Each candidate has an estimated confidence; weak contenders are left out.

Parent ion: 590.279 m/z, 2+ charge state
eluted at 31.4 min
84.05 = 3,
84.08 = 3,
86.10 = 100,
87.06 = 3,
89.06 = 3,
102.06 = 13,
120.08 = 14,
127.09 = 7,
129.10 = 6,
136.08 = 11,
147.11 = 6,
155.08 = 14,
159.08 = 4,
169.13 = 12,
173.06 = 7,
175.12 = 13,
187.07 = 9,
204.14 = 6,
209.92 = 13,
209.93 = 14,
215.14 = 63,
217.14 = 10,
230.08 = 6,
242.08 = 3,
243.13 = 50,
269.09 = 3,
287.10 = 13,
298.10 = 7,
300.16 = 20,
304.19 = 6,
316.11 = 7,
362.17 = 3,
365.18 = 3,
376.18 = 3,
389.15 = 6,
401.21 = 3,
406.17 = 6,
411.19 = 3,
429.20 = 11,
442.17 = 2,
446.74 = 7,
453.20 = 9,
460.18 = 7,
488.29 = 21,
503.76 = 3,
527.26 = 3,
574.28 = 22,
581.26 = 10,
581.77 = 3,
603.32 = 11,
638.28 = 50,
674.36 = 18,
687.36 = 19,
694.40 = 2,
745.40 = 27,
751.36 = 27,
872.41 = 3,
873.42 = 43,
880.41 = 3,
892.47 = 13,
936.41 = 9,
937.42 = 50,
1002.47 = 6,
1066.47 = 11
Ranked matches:
1) LEGELGQM(ox)MR, low, 50%
2) LEGELGQMM(ox)R, low, 50%
Neutral mass: 1178.543 Da
Matched peaks (best match): 175.12 = y1, 453.20 = y3, 581.26 = y4, 638.28 = y5, 751.36 = y6, 376.18 = y6 2+, 880.41 = y7, 937.42 = y8, 1066.47 = y9, 243.13 = b2, 300.16 = b3, 429.20 = b4, 574.28 = y5-CH4SO, 687.36 = y6-CH4SO, 873.42 = y8-CH4SO, 1002.47 = y9-CH4SO, 411.19 = b4-H2O, 215.14 = a2, 401.21 = a4, 159.08 = internal EG-CO, 187.07 = internal EG, 298.10 = internal EGE-H2O, 316.11 = internal EGE, 84.05 = immonium E-H2O, 86.10 = immonium L/I, 102.06 = immonium E

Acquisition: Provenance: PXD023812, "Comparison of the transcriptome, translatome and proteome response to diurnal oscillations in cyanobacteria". This one is from Synechocystis sp. PCC 6803 substr. GT-I. Proteins were digested with trypsin. The spectra come from Q Exactive HF, and fragmentation was by HCD.